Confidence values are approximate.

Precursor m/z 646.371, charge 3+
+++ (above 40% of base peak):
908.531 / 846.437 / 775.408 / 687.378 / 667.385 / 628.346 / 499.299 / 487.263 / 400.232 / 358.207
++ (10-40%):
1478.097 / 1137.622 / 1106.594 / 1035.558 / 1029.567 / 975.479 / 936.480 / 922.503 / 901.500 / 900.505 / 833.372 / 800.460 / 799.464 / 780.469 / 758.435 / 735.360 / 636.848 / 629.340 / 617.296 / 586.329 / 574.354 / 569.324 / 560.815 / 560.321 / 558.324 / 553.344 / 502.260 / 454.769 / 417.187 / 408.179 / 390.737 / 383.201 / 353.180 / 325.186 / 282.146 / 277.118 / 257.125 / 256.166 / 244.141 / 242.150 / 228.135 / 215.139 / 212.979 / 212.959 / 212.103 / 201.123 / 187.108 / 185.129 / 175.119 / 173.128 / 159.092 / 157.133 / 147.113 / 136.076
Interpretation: SRPVINIQQTITVTPNR (prob. 0.99)
Calculated monoisotopic mass: 1936.0854 Da; Protein: Integrin alpha-6 (ITGA6, E1BFQ6); Species: Bos taurus; Precursor neutral mass: 1936.091 Da; Residues the ladder does not order: S1-R2, P3-I5, T14-N16
Fragment assignments: y1 175.119, y4 487.263, y5 586.329, y6 687.378, y7 800.460, y8 901.500, y9 1029.567, b2 244.141, b5 553.344, b6 667.385, b7 780.469, b7++ 390.737, b8 908.531, b8++ 454.769, b10 1137.622, b10++ 569.324, b10-H2O++ 560.321, b10-NH3++ 560.815
Likely co-fragmented peptide: QAGLYSISLPNK (2+, m/z 645.86): y1 147.113, b3 257.125, y3 358.207, y5 558.324, y7 758.435

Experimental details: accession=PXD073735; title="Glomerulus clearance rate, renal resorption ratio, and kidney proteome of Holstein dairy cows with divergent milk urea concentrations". The sample was prepared from Bos taurus. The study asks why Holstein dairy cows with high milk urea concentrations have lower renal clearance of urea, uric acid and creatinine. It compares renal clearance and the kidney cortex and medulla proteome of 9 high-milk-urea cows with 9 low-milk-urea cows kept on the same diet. Sample conditions: strain: German Holstein; material: kidney cortex and medulla; medium: total mixed ration, 15% crude protein. Digestion protease: trypsin. Measured on Q Exactive HF.